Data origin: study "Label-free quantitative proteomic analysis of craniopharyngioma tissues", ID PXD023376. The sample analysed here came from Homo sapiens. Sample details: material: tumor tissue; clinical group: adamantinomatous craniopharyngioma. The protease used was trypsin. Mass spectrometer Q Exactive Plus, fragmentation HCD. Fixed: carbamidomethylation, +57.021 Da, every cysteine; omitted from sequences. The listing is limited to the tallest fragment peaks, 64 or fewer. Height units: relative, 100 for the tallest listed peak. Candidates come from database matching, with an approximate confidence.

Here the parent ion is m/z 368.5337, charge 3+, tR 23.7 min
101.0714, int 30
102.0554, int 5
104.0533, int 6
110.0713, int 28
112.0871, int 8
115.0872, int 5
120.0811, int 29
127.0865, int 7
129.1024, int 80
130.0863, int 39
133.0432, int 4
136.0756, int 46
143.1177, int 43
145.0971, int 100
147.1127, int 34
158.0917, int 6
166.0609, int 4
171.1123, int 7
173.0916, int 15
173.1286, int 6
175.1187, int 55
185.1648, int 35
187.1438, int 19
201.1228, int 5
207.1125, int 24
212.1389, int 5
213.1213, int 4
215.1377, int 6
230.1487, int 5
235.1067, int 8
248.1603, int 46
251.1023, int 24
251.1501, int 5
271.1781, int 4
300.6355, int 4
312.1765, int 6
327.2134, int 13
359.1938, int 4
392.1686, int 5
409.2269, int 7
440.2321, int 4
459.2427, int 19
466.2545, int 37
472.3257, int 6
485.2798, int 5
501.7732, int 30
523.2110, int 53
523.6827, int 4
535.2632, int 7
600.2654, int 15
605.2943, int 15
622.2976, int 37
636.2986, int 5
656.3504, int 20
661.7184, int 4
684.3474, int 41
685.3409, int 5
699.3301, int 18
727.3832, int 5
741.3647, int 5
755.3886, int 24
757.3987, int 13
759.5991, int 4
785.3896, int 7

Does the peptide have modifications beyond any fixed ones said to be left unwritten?
No, none.

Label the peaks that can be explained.
102.0554 (imm. E) | 104.0533 (imm. M) | 112.0871 (imm. R-NH3) | 129.1024 (y1-H2O+) | 130.0863 (y1-NH3+) | 145.0971 (a2+) | 147.1127 (y1+) | 173.0916 (b2+) | 230.1487 (y2-H2O+) | 248.1603 (y2+) | 327.2134 (int. GLR) | 359.1938 (y3-H2O+) | 466.2545 (y8++) | 501.7732 (y9++) | 605.2943 (y5+)

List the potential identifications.
#1 TAGLRPMETK [confident]

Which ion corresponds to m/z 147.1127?
At m/z 147.1127 the ion is y1+, which denotes the last residue (K), charge 1+.

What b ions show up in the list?
b2.